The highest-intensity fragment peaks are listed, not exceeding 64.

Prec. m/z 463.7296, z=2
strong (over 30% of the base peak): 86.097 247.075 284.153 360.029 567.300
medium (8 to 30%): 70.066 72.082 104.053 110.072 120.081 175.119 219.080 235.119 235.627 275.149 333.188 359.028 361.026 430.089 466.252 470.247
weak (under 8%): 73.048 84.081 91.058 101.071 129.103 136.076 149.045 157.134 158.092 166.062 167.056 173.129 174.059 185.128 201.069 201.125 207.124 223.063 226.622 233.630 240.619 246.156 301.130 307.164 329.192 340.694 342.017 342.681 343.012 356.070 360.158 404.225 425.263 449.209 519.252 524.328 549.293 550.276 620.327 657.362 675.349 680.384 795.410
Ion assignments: y1 (175.119) | y2 (246.156) | y3 (333.188) | y4 (470.247) | y4^2+ (235.627) | y5 (567.300) | y5^2+ (284.153) | y6 (680.384) | y6^2+ (340.694) | y7 (795.410) | b2 (247.075) | b3 (360.158) | y1-NH3 (158.092) | y4-H2O^2+ (226.622) | y5-H2O (549.293) | y5-NH3 (550.276) | y5-H2O^2+ (275.149) | a2 (219.080) | int(PH-CO) (207.124) | int(PH) (235.119) | imm P (70.066) | imm L/I (86.097) | imm M (104.053) | imm H (110.072)
Hits:
1) MDIPHSAR (confident)
PTMs: none
Chemical formula: C38H63N13O12S
Calculated monoisotopic mass: 925.4440 Da
Error: +0.7 ppm
Matched intensity: 67%
Cleavages seen: 7 of 7
Organism: Frankia alni
Precursor neutral mass: 925.445 Da
Residues the ladder does not order: none

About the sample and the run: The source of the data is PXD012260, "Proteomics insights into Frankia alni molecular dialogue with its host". Organism of origin: Frankia alni ACN14a. Sample conditions: strain: ACN14a. The proteins underwent trypsin digestion. Mass spectrometer used: Q Exactive.